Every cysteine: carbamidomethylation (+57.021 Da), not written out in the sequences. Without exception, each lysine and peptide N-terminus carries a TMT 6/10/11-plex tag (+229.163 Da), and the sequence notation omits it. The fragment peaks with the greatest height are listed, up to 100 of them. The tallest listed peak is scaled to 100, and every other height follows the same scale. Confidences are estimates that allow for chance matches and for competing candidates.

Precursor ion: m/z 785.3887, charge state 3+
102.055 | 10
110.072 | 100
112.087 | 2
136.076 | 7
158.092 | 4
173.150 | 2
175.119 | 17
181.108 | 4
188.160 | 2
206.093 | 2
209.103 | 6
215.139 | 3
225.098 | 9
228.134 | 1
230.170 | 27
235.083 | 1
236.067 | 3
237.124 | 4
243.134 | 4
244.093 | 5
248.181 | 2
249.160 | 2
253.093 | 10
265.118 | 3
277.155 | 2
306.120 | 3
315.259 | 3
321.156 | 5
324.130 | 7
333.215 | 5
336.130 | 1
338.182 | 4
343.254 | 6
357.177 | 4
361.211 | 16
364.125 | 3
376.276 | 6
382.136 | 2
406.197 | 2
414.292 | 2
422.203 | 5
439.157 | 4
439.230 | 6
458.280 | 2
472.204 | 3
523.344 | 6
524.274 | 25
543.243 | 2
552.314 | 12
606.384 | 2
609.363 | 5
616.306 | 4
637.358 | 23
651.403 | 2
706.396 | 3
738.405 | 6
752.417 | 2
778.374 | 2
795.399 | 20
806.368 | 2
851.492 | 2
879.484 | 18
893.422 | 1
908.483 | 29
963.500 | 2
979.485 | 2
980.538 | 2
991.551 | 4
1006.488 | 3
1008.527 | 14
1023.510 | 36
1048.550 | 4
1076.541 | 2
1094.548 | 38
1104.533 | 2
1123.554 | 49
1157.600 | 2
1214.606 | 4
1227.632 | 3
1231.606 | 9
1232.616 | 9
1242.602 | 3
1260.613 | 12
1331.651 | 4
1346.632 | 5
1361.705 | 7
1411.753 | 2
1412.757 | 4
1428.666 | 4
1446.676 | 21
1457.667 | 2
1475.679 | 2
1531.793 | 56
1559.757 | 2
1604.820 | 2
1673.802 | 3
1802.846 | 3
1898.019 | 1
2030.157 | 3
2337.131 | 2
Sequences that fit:
1. MYIELEDHADINEITYR (prob. 99%)
Modified residues: only the fixed ones
Cleavages seen: 15 of 16
Source protein: Probable tRNA sulfurtransferase (thiI, Q931P5)
Location: 50-66
Peak labels:
102.06,immonium E
110.07,immonium H
112.09,immonium R-NH3
136.08,immonium Y
158.09,y1-NH3
175.12,y1
181.11,internal-HA-CO
209.10,internal-HA
215.14,internal-IT
225.10,internal-DH-CO
228.13,internal-IN
230.17,intact tag
237.12,internal-TY-CO
243.13,internal-IE
244.09,internal-NE
249.16,internal-YI-CO
253.09,internal-DH
265.12,internal-TY
277.16,internal-YI
321.16,y2-NH3
324.13,internal-DHA
333.22,a1
338.18,y2
357.18,internal-INE
361.21,b1
364.13,internal-EDH-H2O
382.14,internal-EDH
406.20,internal-YIE
422.20,y3-NH3
439.16,internal-DHAD
439.23,y3
472.20,internal-DINE
524.27,b2
552.31,y4
609.36,a3
616.31,y10²⁺
637.36,b3
778.37,y6-NH3
795.40,y6
851.49,a5
879.48,b5
893.42,b13-NH3²⁺
908.48,y7
980.54,a6
1006.49,y8-NH3
1008.53,b6
1023.51,y8
1076.54,y9-H2O
1094.55,y9
1123.55,b7
1231.61,y10
1232.62,a8
1242.60,b8-H2O
1260.61,b8
1331.65,b9
1346.63,y11
1428.67,b10-H2O
1446.68,b10
1457.67,y12-H2O
1475.68,y12
1559.76,b11
1673.80,b12
1802.85,b13

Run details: Taxon: Staphylococcus aureus. Sample conditions: tmt mix: ticagrelor doses and temperatures (2D thermal proteome profiling). The proteins had been digested by trypsin. Spectra were acquired on Q Exactive.